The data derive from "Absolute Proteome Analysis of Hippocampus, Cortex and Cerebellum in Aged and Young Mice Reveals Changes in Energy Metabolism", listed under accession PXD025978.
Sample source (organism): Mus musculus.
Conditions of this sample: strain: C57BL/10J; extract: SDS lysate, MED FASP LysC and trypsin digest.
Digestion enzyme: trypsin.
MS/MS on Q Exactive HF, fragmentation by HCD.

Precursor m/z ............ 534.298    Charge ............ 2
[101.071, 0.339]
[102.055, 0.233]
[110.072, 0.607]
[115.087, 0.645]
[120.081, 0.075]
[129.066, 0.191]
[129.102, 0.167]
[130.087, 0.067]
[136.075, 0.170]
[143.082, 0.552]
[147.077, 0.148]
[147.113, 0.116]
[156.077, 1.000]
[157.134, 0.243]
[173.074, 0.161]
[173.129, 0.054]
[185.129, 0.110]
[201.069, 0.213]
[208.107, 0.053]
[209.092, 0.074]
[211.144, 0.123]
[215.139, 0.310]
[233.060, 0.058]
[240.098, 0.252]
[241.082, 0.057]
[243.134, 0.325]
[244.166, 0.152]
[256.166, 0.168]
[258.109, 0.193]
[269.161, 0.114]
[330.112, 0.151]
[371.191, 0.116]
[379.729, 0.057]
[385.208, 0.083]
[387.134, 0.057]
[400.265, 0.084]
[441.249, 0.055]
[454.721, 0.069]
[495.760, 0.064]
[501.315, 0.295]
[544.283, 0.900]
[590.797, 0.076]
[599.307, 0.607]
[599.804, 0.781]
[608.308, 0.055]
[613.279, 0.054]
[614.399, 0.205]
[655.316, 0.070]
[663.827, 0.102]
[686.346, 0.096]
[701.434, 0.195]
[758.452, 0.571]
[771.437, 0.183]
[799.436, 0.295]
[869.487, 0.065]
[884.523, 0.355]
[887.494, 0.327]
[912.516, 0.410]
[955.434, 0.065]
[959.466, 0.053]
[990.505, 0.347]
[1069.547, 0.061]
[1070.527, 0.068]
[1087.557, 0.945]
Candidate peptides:
1) RLEEASLLH [confident]
PTMs: none | Theoretical neutral mass: 1066.5771 Da | Share of listed intensity explained: 22% | Bond coverage: 3 of 8 | Protein match: Spectrin beta chain, non-erythrocytic 1 (Sptbn1, Q62261) | Location: 739-747 | Neutral mass: 1066.581 Da
Fragment ions: y1 (156.077); y2 (269.161); b6 (686.346); b7 (799.436); b8 (912.516); a7 (771.437); a8 (884.523); immonium E (102.055); immonium H (110.072)